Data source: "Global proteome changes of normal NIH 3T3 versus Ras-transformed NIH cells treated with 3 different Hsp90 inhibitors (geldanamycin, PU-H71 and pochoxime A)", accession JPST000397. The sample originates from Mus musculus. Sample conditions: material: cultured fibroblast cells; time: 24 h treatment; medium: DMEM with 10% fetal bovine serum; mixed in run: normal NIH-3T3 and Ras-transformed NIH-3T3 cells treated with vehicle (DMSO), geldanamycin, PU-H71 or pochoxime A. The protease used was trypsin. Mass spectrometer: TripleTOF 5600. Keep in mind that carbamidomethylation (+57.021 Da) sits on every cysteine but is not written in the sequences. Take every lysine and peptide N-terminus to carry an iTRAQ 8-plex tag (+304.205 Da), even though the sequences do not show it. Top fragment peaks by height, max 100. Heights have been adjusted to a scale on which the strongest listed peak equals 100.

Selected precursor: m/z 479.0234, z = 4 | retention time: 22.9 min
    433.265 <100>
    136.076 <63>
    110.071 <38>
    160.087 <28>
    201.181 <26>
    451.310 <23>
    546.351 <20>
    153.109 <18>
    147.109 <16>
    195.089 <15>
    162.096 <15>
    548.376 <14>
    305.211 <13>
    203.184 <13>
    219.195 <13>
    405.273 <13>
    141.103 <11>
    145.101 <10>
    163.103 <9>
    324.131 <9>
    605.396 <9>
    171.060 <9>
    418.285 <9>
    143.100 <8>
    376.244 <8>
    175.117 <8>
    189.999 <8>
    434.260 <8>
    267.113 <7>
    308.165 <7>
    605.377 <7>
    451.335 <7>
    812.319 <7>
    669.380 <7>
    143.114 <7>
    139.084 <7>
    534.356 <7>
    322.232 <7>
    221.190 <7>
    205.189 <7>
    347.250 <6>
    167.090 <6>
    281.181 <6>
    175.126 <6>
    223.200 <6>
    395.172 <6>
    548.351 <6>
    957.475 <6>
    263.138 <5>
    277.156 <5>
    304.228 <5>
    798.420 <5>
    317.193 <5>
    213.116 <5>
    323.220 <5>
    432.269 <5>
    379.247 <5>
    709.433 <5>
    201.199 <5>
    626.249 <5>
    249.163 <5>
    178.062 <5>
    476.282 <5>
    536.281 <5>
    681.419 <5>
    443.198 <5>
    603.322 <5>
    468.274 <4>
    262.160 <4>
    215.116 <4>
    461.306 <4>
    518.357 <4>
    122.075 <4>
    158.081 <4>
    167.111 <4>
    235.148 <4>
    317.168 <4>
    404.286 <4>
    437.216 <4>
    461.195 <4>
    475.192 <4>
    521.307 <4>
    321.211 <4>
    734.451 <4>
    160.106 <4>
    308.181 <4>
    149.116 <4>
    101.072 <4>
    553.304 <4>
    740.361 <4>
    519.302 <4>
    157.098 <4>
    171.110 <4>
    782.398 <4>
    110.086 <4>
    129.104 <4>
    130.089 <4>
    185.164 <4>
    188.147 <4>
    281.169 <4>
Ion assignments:
ion	m/z
y1+	451.310
y3+	669.380
y4+	798.420
y7++	553.304
b1+	433.265
b2+	546.351
a1+	405.273
a2+	518.357
a3+	681.419
int LGH	308.165
immonium H	110.071
immonium Y	136.076
Putative peptide: QLYVLGHEAM[Oxidation]K (good, 95%)
PTMs: oxidation on M10
Formula: C72[13C]14H141N21[15N]2O23S
Theoretical neutral mass: 1912.0702 Da
Error: -3.0 ppm
Intensity explained: 32%
Backbone bonds with an ion: 6 of 10